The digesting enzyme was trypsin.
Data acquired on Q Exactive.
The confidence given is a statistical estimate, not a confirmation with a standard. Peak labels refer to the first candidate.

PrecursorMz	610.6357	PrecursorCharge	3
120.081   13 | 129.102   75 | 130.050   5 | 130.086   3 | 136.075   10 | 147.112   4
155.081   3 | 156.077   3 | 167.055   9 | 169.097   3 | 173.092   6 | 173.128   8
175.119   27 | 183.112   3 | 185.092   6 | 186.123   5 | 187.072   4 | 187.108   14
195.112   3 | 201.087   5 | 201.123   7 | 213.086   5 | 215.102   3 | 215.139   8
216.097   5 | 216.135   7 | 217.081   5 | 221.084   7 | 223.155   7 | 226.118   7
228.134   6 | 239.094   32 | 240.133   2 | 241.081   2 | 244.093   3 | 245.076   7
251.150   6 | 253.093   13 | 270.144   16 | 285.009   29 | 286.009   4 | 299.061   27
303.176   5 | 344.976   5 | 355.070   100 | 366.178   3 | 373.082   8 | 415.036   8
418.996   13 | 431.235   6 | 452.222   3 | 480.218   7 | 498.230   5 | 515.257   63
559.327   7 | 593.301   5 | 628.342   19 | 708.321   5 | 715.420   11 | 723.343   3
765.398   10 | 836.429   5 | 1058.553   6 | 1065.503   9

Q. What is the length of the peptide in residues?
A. 16 residues long.

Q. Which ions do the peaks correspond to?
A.
y1	175.119
b2	228.134
internal DHI	366.178
a4	452.222
b4	480.218
y4-17	498.230
y4	515.257
b5	593.301
y5	628.342
b6	708.321
y6	765.398
y7	836.429
b10	1065.503

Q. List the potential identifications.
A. {"VQDHIDATNAHLPQDR": 0.99}

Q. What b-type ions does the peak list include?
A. b2, b4, b5, b6 and b10.

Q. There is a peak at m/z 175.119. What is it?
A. The ion y1 gives the peak at m/z 175.119; it corresponds to the last residue (R), charge 1+.

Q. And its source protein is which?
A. Fatty acid synthase subunit beta (AA0117_g9907, A0A177DWF7, Alternaria alternata), residues 357 to 372.

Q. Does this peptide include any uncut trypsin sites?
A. None were missed.